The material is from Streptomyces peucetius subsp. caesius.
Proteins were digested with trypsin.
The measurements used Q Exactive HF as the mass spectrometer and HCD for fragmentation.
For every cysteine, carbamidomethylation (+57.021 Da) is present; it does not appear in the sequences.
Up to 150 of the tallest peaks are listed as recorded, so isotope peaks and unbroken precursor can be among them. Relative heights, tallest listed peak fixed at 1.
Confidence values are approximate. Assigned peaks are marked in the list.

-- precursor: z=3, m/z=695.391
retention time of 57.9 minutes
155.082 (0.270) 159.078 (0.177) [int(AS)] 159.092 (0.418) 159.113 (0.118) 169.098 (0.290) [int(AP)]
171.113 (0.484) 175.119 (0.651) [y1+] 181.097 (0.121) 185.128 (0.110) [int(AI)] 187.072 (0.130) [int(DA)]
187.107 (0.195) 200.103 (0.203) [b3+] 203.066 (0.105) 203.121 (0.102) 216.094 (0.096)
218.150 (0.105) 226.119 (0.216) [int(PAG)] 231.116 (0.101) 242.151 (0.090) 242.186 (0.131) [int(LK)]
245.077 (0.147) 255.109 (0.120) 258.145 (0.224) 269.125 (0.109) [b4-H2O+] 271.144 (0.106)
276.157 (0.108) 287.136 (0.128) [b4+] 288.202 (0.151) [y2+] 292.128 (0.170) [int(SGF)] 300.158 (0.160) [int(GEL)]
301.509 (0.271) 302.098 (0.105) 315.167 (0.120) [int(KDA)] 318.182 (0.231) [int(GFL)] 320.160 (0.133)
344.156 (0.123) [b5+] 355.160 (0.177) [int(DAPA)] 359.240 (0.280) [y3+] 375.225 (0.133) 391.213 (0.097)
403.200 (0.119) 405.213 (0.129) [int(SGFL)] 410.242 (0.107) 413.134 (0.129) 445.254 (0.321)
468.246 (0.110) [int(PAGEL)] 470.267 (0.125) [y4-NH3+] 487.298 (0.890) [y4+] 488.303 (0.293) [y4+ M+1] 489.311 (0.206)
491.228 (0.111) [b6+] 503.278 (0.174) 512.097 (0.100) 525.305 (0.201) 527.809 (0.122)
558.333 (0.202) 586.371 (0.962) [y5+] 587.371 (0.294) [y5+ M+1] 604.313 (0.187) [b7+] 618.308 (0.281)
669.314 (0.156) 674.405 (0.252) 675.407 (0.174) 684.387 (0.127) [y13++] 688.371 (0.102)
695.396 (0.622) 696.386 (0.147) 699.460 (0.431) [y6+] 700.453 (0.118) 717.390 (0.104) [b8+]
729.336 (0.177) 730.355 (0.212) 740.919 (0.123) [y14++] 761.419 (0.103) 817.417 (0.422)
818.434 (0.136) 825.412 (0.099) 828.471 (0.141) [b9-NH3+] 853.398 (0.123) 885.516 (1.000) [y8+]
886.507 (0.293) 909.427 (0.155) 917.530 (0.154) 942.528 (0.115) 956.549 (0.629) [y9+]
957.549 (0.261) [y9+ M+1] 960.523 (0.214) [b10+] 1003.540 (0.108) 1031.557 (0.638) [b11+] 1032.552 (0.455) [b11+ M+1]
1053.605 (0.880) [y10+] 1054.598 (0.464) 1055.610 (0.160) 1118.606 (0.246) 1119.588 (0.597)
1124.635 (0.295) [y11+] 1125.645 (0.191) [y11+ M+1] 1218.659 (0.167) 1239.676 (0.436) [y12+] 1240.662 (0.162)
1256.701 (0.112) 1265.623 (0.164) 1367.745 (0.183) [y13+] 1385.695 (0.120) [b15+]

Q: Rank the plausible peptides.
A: AGASGFLLKDAPAGELVQAIR
Estimated probability: 0.99